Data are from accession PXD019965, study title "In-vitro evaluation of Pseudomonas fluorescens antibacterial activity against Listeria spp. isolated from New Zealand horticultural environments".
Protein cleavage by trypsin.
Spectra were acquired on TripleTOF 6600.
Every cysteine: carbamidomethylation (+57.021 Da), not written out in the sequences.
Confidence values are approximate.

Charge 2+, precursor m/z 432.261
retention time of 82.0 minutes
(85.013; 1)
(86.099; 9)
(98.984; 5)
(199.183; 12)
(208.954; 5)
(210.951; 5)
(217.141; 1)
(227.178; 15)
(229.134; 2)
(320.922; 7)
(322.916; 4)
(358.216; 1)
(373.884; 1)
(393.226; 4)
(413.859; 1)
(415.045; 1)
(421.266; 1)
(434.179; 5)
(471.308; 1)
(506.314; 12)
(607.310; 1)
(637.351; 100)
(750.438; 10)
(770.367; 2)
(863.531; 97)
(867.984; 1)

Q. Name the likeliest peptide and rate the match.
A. LLMLFAR [99%]

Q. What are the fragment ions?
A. 393.226: y3; 506.314: y4; 637.351: y5; 750.438: y6; 227.178: b2; 358.216: b3; 471.308: b4; 229.134: y2-NH3; 199.183: a2; 86.099: Imm-L/I

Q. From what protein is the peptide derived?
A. phosphomannomutase (SAMN04488487_1930, A0ABY1T9Y5), residues 265 to 271 (not unique: other genes encoding it, 26).

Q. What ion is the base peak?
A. The peak at m/z 637.351 is assigned to y5, which represents the last 5 residues (MLFAR), charge 1+.

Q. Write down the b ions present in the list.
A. b2, b3 and b4.